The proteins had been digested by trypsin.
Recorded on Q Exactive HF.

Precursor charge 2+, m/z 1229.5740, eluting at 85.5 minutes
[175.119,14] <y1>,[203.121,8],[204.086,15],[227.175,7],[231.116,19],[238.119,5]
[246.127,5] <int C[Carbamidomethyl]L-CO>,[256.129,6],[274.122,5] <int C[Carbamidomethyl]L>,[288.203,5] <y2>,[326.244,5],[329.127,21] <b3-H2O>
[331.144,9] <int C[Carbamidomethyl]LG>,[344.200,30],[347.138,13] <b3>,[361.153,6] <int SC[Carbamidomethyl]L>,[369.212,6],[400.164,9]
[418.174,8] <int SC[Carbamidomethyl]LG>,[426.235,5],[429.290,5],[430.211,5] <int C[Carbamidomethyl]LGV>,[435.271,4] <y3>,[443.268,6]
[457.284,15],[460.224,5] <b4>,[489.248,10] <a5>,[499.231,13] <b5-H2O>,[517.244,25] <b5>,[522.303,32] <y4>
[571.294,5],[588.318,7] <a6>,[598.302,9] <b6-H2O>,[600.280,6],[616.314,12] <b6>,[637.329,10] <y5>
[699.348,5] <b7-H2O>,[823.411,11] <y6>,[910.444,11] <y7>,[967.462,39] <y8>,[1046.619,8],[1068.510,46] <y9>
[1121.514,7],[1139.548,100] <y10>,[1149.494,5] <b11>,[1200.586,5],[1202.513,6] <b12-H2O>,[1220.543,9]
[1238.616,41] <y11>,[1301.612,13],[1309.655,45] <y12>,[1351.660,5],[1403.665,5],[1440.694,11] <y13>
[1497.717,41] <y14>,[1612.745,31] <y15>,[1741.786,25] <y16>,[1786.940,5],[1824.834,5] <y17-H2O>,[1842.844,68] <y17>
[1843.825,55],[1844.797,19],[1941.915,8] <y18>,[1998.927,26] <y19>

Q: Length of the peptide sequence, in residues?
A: Length: 23 residues.

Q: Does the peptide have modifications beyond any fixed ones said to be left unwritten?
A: Yes. Modification list: carbamidomethylation on C3.

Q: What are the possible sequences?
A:
- VSC[Carbamidomethyl]LGVTEDGMAVATGSWDSFLR 99%

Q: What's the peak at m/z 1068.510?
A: You are looking at y9 at m/z 1068.510, which corresponds to the last 9 residues (TGSWDSFLR), charge 1+.